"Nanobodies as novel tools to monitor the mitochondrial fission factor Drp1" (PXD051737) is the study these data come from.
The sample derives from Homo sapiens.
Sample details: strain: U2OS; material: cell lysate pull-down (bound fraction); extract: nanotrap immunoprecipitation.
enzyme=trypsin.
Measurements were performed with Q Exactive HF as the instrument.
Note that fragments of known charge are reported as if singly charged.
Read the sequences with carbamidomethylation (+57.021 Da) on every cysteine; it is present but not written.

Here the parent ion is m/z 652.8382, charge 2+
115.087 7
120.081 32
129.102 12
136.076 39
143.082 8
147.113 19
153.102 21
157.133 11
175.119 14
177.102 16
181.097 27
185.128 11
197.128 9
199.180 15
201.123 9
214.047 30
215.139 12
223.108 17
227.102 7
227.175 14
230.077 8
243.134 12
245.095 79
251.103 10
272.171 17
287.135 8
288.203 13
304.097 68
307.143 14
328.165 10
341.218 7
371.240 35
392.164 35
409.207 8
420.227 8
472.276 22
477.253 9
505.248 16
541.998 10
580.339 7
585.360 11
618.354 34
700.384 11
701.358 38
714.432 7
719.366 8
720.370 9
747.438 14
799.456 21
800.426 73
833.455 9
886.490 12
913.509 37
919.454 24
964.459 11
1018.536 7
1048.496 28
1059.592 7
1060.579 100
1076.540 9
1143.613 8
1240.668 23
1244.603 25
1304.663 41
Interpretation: PM(ox)FIVNTN(deam)VPR
Confidence: good, 90%
Other possibilities: PM(ox)FIVN(deam)TNVPR (speculative, 10%)
Mods: oxidation on M2 and deamidation on N8
Error: +1.8 ppm
Backbone bonds with an ion: 7 of 10
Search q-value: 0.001
Residues the ladder does not order: P1-M2, N6-N8
Interpreted peaks (first sequence):
- 120.081: imm. F
- 175.119: y1
- 181.097: b2-CH4SO
- 245.095: b2
- 272.171: y2
- 328.165: b3-CH4SO
- 371.240: y3
- 392.164: b3
- 477.253: a4
- 505.248: b4
- 701.358: y6
- 800.426: y7
- 913.509: y8
- 1060.579: y9
- 1143.613: y10-CH4SO
- 1304.663: parent